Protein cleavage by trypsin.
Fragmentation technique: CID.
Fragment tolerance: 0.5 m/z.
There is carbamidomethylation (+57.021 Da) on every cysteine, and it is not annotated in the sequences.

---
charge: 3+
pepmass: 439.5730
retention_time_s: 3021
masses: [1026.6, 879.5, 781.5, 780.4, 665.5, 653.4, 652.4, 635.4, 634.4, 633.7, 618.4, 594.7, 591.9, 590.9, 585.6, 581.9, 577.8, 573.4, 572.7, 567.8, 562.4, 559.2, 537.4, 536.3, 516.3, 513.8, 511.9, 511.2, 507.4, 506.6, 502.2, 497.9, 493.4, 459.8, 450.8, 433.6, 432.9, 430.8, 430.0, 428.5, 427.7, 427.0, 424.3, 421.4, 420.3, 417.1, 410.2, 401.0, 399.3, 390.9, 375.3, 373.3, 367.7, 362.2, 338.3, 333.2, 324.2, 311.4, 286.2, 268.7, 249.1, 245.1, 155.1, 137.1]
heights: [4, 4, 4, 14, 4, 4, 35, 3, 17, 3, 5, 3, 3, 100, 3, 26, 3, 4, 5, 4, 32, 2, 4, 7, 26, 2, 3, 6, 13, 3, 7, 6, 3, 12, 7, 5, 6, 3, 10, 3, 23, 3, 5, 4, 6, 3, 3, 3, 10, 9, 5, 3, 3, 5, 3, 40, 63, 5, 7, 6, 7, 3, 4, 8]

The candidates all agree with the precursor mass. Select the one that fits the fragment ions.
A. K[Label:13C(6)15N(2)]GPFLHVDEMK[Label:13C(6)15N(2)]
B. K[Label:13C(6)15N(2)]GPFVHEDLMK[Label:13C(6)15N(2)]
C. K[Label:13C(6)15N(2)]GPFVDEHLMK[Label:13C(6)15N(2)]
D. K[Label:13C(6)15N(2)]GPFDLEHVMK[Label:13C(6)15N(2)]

C, that is, K[Label:13C(6)15N(2)]GPFVDEHLMK[Label:13C(6)15N(2)].

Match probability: 0.99
Explained peaks: 590.9 y10++ | 324.2 y5-H2O++ | 333.2 y5++ | 652.4 b6+ | 562.4 y9++ | 516.3 b9++ | 581.9 b10++ or y10-H2O++ | 634.4 b6-H2O+ | 780.4 y6+ | 507.4 b9-H2O++ | 459.8 b8++ | 399.3 y3+ | 390.9 y6++ | 536.3 y4+ | 286.2 y2+ | 420.3 b4-H2O+ | 155.1 y1+ | 879.5 y7+ | 1026.6 y8+ | 653.4 b6+ M+1 | 513.8 y8++